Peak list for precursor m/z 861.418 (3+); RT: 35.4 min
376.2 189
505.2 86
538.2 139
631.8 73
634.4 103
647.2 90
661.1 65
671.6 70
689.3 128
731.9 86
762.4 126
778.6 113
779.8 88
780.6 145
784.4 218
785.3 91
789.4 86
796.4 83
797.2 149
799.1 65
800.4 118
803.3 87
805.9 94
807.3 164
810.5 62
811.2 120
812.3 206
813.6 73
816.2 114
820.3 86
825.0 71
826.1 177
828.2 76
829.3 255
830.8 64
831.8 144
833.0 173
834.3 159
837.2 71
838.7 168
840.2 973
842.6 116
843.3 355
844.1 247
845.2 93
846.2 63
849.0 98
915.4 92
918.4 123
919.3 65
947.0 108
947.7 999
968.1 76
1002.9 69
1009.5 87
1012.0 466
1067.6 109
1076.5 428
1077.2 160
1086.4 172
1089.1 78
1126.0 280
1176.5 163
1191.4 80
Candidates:
  TETVEEP(+15.99)MEEEEAAK(+229.16)EEK(+229.16), 50%
  TETVEEPM(+15.99)EEEEAAK(+229.16)EEK(+229.16), 50%
Localization is not certain.
Measured neutral mass: 2581.232 Da
Peak assignments for the first candidate: 376.2 is y1; 505.2 is y2; 631.8 is y7 2+; 634.4 is y3; 689.3 is b6; 784.4 is b7-H2O; 785.3 is b7-H2O isotope; 796.4 is b14 2+; 915.4 is b8-H2O; 947.7 is y12 2+; 1012.0 is y13 2+; 1076.5 is y14 2+; 1126.0 is y15 2+; 1176.5 is y16 2+; 1191.4 is b10

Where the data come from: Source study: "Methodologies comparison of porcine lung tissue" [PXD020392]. The sample material stems from Sus scrofa domesticus. Sample details: material: lung tissue; tmt mix: control and hydrogen sulfide inhalation lung samples; fraction: fraction 4. Cleaved with trypsin. The instrument was Orbitrap Fusion Lumos, and the fragmentation method was CID. MS2 resolution: low (0.5 m/z tolerance).